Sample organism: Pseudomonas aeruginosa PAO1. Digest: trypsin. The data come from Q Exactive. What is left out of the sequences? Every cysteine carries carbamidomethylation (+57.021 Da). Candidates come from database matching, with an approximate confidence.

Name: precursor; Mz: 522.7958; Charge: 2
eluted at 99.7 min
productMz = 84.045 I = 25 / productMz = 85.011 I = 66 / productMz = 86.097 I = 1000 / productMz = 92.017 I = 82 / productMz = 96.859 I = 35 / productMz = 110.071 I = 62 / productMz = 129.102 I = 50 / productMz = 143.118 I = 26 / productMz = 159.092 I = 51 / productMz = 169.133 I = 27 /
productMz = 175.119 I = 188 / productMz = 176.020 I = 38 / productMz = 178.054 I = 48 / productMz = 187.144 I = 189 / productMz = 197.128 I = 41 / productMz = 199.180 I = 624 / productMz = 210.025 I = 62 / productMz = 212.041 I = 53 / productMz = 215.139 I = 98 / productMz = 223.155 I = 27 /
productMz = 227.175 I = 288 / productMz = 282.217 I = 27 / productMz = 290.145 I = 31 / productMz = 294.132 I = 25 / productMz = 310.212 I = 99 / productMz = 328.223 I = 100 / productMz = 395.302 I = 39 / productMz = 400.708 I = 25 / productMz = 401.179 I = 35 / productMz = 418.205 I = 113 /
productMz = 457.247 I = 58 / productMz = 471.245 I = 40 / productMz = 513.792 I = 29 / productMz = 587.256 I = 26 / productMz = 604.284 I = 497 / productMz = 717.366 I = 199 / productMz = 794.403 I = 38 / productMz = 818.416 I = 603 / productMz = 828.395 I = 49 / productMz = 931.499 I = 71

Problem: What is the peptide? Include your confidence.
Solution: LLTLWQDR, firm, 99%

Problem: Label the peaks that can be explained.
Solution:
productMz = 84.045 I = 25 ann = imm. Q-17 / productMz = 85.011 I = 66 ann = ? / productMz = 86.097 I = 1000 ann = imm. L/I / productMz = 92.017 I = 82 ann = ? / productMz = 96.859 I = 35 ann = ? / productMz = 110.071 I = 62 ann = ? / productMz = 129.102 I = 50 ann = ? / productMz = 143.118 I = 26 ann = ? / productMz = 159.092 I = 51 ann = imm. W / productMz = 169.133 I = 27 ann = ? /
productMz = 175.119 I = 188 ann = y1 / productMz = 176.020 I = 38 ann = ? / productMz = 178.054 I = 48 ann = ? / productMz = 187.144 I = 189 ann = internal LT-28 / productMz = 197.128 I = 41 ann = internal LT-18 / productMz = 199.180 I = 624 ann = a2 / productMz = 210.025 I = 62 ann = ? / productMz = 212.041 I = 53 ann = ? / productMz = 215.139 I = 98 ann = internal LT / productMz = 223.155 I = 27 ann = ? /
productMz = 227.175 I = 288 ann = b2 / productMz = 282.217 I = 27 ann = ? / productMz = 290.145 I = 31 ann = y2 / productMz = 294.132 I = 25 ann = y4-17(2+) / productMz = 310.212 I = 99 ann = b3-18 / productMz = 328.223 I = 100 ann = b3 / productMz = 395.302 I = 39 ann = ? / productMz = 400.708 I = 25 ann = y6-18(2+) / productMz = 401.179 I = 35 ann = y3-17 / productMz = 418.205 I = 113 ann = y3 /
productMz = 457.247 I = 58 ann = y7-18(2+) / productMz = 471.245 I = 40 ann = ? / productMz = 513.792 I = 29 ann = precursor-18(2+) / productMz = 587.256 I = 26 ann = y4-17 / productMz = 604.284 I = 497 ann = y4 / productMz = 717.366 I = 199 ann = y5 / productMz = 794.403 I = 38 ann = ? / productMz = 818.416 I = 603 ann = y6 / productMz = 828.395 I = 49 ann = ? / productMz = 931.499 I = 71 ann = y7

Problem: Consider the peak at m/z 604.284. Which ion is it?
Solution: The peak at m/z 604.284 belongs to y4, i.e. the last 4 residues (WQDR), charge 1+.

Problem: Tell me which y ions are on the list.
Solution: y1, y2, y3, y4, y5, y6 and y7.